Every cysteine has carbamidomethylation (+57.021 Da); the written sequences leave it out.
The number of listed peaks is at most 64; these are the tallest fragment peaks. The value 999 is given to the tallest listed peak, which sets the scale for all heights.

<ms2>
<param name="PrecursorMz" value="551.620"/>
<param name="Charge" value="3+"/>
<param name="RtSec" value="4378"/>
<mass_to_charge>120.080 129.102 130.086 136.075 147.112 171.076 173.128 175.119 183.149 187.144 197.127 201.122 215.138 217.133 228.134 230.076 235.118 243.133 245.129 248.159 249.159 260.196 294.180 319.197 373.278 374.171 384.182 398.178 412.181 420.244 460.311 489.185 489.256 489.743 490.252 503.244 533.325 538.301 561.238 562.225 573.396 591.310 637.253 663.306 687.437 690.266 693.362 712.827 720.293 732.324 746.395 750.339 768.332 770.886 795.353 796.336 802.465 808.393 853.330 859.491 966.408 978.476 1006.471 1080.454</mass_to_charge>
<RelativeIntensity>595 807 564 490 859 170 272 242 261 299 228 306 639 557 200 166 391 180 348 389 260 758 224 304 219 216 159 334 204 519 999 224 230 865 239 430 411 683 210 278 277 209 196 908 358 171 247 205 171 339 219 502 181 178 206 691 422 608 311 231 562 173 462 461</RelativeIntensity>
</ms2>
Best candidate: IYRDDSTDNISILK, 99%
Molecular formula: C71H117N19O26
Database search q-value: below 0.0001
Peaks accounted for:
460.31 → y4
663.31 → b5
147.11 → y1
129.10 → y1-H2O
260.20 → y2
130.09 → y1-NH3
966.41 → b8
217.13 → b3²⁺
750.34 → b6
136.08 → imm. Y
1080.45 → b9
802.47 → y7
687.44 → y6
732.32 → b6-H2O
187.14 → y3²⁺
573.40 → y5
249.16 → a2
373.28 → y3

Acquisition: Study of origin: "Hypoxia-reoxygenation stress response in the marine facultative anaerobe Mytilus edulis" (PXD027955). The sample material stems from Mytilus edulis. Experimental condition: material: digestive gland mitochondria; extract: phosphoprotein enrichment; treatment: normoxic control. Cleaved with trypsin. MS used: Q Exactive.